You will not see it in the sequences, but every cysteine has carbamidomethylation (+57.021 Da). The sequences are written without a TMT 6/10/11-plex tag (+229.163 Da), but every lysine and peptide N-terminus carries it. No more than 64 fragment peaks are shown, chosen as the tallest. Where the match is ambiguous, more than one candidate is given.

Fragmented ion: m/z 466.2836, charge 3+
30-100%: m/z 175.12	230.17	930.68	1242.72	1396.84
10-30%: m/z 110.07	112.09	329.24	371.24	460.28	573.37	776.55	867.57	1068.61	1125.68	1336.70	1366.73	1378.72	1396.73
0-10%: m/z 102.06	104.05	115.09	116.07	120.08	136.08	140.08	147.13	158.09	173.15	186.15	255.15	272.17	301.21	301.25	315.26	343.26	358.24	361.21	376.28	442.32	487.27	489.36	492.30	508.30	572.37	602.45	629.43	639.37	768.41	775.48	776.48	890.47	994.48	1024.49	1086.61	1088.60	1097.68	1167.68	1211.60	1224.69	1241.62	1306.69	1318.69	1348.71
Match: VYFEKPR [0.99]
PTMs: only the fixed ones; Chemical formula: C61[13C]8H107N13[15N]2O15; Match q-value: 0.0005; Order not shown by the fragments: none
Peak identities:
immonium E 102.06
immonium R-NH3 112.09
immonium F 120.08
immonium Y 136.08
y1-NH3 158.09
y1 175.12
tag ion 230.17
y2-NH3 255.15
y2 272.17
a1 301.25
b1 329.24
p-H2O+++ 460.28
b2 492.30
y3 629.43
b3 639.37
b4 768.41
y6 1068.61
a5 1097.68
b5 1125.68
p 1396.84

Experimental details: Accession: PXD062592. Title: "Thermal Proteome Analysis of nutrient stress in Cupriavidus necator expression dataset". The sample was obtained from Cupriavidus necator H16. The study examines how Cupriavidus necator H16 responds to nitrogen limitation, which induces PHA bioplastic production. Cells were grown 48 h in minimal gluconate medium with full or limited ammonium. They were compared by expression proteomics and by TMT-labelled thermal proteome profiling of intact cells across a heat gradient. The sample: strain: H16; material: cells. Protein digestion was performed with trypsin. The instrument was Q Exactive. Multiply charged fragments may be listed at their singly charged m/z, since the data were charge-deconvoluted.